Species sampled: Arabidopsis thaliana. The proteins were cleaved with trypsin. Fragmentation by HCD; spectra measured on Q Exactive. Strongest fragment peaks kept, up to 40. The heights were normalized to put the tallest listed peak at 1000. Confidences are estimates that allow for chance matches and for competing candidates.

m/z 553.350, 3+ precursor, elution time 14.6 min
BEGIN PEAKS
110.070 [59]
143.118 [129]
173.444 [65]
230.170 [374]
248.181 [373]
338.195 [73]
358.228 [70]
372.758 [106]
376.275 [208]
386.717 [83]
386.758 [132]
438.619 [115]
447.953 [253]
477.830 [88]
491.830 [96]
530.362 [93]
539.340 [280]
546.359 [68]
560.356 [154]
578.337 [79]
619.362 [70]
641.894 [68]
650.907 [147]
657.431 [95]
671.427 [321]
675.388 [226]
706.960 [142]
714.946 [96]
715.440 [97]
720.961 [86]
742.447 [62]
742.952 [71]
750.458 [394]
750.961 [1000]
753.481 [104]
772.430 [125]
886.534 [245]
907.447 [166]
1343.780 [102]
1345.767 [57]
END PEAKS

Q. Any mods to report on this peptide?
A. Yes, as follows: a TMT 6/10/11-plex tag on the N-terminus, a TMT 6/10/11-plex tag on K3 and a TMT 6/10/11-plex tag on K8.

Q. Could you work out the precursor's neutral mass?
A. Neutral mass: 1657.028 Da; formula: (m/z − 1.00728) × 3.

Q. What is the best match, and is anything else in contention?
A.
1. (tmt)-QGK(tmt)PLHYK(tmt) (prob. 98%)

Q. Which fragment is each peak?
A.
ion	m/z
H immonium	110.070
whole tag	230.170
b(1)	358.228
y(1)	376.275
b(3)^2+	386.758
b(5)^2+	491.830
y(2)	539.340
b(6)^2+	560.356
b(7)^2+	641.894
y(7)^2+	650.907
y(5)	886.534

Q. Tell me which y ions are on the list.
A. y1, y2, y5 and y7.

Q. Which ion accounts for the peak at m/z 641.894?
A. Peak at m/z 641.894, assigned b(7)^2+: the first 7 residues (QGKPLHY), charge 2+.

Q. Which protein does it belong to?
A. Peptidyl-prolyl cis-trans isomerase CYP19-1 (CYP19-1, Q38900), residues 50 to 57.

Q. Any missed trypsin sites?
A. No, none.